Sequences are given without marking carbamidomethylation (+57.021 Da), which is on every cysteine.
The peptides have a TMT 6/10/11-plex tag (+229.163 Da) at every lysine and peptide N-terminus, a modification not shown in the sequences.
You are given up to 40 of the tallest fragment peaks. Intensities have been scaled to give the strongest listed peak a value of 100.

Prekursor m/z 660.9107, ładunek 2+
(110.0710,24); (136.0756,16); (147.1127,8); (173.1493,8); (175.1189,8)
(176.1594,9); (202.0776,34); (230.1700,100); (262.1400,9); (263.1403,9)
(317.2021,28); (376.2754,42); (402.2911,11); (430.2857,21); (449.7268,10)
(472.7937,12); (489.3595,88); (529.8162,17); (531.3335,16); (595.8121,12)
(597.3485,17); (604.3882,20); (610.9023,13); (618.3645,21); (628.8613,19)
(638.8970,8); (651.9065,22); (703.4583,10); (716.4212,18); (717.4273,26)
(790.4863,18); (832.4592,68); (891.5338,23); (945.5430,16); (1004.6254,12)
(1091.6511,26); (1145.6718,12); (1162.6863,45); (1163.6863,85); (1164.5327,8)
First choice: SLTSVDLK 0.99
Molecular formula: C53[13C]8H107N11[15N]2O18
Calculated monoisotopic mass: 1319.8066 Da
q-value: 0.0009
Order taken from the database: none
Fragment assignments: 376.2754 y1 +K | 489.3595 y2 +L | 604.3882 y3 +D | 703.4583 y4 +V | 790.4863 y5 +S | 891.5338 y6 +T | 1004.6254 y7 +L | 317.2021 b1 +S | 430.2857 b2 +L | 531.3335 b3 +T | 618.3645 b4 +S | 717.4273 b5 +V | 832.4592 b6 +D | 945.5430 b7 +L | 402.2911 a2 | 651.9065 precursor-H2O^2 | 230.1700 tag ion

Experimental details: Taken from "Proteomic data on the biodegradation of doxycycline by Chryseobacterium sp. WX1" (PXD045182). The sample under study is from Chryseobacterium sp. P567. Sample conditions: strain: WX1; material: cells; time: 24 h; medium: doxycycline degradation medium. The enzyme used for digestion was trypsin. Recorded with HCD fragmentation (instrument: Orbitrap Exploris 480).